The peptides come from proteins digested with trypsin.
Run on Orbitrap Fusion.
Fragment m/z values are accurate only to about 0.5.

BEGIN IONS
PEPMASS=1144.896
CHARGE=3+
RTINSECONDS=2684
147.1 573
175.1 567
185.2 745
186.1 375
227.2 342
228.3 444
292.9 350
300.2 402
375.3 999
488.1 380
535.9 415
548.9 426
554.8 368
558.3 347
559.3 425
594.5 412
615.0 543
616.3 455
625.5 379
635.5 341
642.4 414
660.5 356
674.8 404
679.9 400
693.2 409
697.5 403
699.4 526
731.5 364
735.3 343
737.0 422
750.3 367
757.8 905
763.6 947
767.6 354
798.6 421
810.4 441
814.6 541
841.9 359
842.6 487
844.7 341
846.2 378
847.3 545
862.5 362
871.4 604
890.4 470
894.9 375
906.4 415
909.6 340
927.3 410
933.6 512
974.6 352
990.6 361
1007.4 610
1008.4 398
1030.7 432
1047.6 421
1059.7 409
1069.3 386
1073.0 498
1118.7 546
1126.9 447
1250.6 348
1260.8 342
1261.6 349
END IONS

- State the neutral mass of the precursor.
  With 1.00728 as the proton mass, (m/z − 1.00728) × 3 = 3431.666 Da.

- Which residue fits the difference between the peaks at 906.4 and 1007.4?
  They sit 101.0 apart, and that matches threonine (T) (residue mass 101.0).

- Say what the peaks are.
  175.1 (y1); 228.3 (a3); 375.3 (y3); 488.1 (y4); 559.3 (y5); 763.6 (y7); 842.6 (y17^2); 847.3 (b17^2); 862.5 (y8); 871.4 (y18^2); 906.4 (b9); 933.6 (y9); 1007.4 (b10); 1008.4 (b10 isotope); 1047.6 (y10); 1073.0 (b22^2); 1118.7 (y11); 1250.6 (b26^2); 1260.8 (b13)

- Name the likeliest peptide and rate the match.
  TPGHPETGETPGVETTTGPLGQGLANAVGM(+15.99)AIAER
Confidence: 0.99
Runners-up: none close

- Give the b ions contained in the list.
  b9, b10, b13, b17, b22 and b26.

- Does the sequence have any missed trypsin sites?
  No site was missed.

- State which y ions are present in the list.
  y1, y3, y4, y5, y7, y8, y9, y10, y11, y17 and y18.

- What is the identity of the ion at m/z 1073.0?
  m/z 1073.0, ion b22^2, the first 22 residues (TPGHPETGETPGVETTTGPLGQ), charge 2+.